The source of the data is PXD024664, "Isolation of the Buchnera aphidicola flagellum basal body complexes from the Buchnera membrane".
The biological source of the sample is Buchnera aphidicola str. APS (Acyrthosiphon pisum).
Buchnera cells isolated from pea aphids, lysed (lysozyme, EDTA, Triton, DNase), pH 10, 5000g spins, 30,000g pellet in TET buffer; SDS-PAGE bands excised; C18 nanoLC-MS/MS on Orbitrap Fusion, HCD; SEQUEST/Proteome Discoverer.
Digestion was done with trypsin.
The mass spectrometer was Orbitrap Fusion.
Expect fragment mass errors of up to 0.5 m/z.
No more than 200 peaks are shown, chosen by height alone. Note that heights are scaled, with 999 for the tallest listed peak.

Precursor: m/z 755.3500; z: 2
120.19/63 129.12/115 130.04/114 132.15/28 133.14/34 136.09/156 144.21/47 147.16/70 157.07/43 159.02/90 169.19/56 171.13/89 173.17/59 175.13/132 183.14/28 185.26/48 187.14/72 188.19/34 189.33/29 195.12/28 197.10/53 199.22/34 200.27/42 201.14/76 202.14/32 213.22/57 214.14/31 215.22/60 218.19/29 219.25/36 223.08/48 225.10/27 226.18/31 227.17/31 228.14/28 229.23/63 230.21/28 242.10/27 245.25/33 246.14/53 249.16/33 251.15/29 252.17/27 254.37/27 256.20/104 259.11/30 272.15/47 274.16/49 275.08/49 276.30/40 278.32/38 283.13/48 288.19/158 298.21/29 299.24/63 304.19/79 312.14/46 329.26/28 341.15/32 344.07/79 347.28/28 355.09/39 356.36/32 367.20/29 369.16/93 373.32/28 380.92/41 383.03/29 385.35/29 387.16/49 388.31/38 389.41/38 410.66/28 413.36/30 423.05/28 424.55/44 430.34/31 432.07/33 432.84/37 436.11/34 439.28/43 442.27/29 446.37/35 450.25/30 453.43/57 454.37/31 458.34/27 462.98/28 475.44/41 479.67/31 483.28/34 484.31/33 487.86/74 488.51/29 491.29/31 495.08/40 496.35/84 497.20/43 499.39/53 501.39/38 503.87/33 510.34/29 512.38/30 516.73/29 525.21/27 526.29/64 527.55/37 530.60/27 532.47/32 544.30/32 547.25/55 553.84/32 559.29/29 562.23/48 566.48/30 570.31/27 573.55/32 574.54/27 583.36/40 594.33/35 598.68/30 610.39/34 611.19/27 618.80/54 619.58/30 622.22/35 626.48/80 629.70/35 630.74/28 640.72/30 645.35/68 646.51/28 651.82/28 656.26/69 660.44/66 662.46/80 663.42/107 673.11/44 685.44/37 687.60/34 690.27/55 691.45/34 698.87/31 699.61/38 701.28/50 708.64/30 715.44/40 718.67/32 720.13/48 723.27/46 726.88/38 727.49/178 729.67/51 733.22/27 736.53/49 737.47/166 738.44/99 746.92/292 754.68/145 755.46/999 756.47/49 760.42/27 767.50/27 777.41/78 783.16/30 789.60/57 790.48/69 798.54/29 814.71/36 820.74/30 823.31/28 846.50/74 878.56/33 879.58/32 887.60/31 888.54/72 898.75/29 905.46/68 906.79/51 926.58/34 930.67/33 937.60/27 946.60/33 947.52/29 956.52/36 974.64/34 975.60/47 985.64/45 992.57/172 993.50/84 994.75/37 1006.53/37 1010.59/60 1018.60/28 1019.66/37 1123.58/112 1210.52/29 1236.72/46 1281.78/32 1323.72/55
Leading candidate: WSLMSQNHSYTR
Confidence: 99%
Modified residues: none
Monoisotopic mass: 1508.6830 Da
Precursor mass error: +1.6 ppm
Share of listed intensity explained: 13%
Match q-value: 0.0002
Protein: NADH-quinone oxidoreductase subunit F (nuoF, P57256)
Protein positions: 73-84
Neutral mass: 1508.685 Da
Peak assignments:
- immonium Y, 136.09
- y1, 175.13
- a2, 246.14
- b2-H2O, 256.20
- b2, 274.16
- b3-H2O, 369.16
- y3, 439.28
- y4, 526.29
- y5, 663.42
- y6, 777.41
- y7, 905.46
- y8, 992.57
- y8 13C, 993.50
- y9, 1123.58
- y10, 1236.72
- y11, 1323.72